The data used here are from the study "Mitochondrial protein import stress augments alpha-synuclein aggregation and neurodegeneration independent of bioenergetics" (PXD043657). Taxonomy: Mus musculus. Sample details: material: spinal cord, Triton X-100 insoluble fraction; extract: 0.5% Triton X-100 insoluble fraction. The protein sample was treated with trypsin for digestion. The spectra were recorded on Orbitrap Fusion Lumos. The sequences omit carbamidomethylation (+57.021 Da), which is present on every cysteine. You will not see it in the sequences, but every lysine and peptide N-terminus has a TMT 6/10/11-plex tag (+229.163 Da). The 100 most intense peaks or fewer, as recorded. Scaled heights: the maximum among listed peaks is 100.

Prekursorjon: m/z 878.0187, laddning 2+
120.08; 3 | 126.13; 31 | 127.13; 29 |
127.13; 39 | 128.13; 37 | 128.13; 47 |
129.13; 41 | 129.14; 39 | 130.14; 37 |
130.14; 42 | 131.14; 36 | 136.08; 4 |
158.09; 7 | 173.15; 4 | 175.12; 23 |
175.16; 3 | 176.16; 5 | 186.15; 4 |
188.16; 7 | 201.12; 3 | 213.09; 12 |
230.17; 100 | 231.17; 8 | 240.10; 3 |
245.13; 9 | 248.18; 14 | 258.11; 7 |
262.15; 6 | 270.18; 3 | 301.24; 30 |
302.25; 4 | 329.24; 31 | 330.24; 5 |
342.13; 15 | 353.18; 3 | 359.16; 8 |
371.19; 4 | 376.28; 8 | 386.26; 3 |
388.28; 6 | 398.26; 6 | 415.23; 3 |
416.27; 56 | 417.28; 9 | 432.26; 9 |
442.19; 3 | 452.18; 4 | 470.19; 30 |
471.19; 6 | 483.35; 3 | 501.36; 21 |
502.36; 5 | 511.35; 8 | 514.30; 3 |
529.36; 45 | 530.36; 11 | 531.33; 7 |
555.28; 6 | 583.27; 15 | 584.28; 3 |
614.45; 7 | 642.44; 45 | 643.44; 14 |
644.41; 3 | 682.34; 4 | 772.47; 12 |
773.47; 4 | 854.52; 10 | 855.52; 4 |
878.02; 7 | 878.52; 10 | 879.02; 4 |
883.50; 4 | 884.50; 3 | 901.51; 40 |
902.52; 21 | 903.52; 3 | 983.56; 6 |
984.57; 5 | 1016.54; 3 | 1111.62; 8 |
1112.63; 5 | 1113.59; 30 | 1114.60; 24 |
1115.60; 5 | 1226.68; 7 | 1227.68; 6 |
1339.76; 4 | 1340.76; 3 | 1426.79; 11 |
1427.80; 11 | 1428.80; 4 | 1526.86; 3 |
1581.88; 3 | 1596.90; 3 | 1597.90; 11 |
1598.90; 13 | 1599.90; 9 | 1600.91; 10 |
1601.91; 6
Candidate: VSLLPDEQIVGISR, 99%
Theoretical neutral mass: 1754.0141 Da; Precursor error: +5.0 ppm; Share of listed intensity explained: 90%; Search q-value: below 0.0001; Source protein: Synaptotagmin-12 (Syt12, Q920N7); Observed mass: 1754.023 Da; Order not shown by the fragments: G11-I12
Fragment ions: y1 175.12 | y2 262.15 | y4 432.26 | y5 531.33 | y6 644.41 | y7 772.47 | y8 901.51 | y9 1016.54 | y10 1113.59 | y11 1226.68 | y12 1339.76 | y13 1426.79 | b1 329.24 | b2 416.27 | b3 529.36 | b4 642.44 | b6 854.52 | b7 983.56 | b8 1111.62 | y1-NH3 158.09 | y2-NH3 245.13 | y4-NH3 415.23 | y5-NH3 514.30 | y8-H2O 883.50 | b2-H2O 398.26 | b3-H2O 511.35 | a1 301.24 | a2 388.28 | a3 501.36 | a4 614.45 | prec++ 878.02 | internal SL 201.12 | internal PD 213.09 | internal EQ-H2O 240.10 | internal EQ 258.11 | internal IVG 270.18 | internal PDE 342.13 | internal EQI-H2O 353.18 | internal EQI 371.19 | internal PDEQ 470.19 | internal PDEQI 583.27 | internal PDEQIV 682.34 | intact tag 230.17 | tag reporter 126.13 | tag reporter 127.13 | tag reporter 127.13 | tag reporter 128.13 | tag reporter 128.13 | tag reporter 129.13 | tag reporter 129.14 | tag reporter 130.14 | tag reporter 130.14 | tag reporter 131.14 | intact tag M+1 231.17 | a1 M+1 302.25 | b1 M+1 330.24 | b2 M+1 417.28 | internal PDEQ M+1 471.19 | a3 M+1 502.36 | b3 M+1 530.36 | internal PDEQI M+1 584.28 | b4 M+1 643.44 | y7 M+1 773.47 | b6 M+1 855.52 | prec++ M+1 878.52 | prec++ M+2 879.02 | y8-H2O M+1 884.50 | y8 M+1 902.52 | y8 M+2 903.52 | b7 M+1 984.57 | b8 M+1 1112.63 | y10 M+1 1114.60 | y10 M+2 1115.60 | y11 M+1 1227.68 | y12 M+1 1340.76 | y13 M+1 1427.80 | y13 M+2 1428.80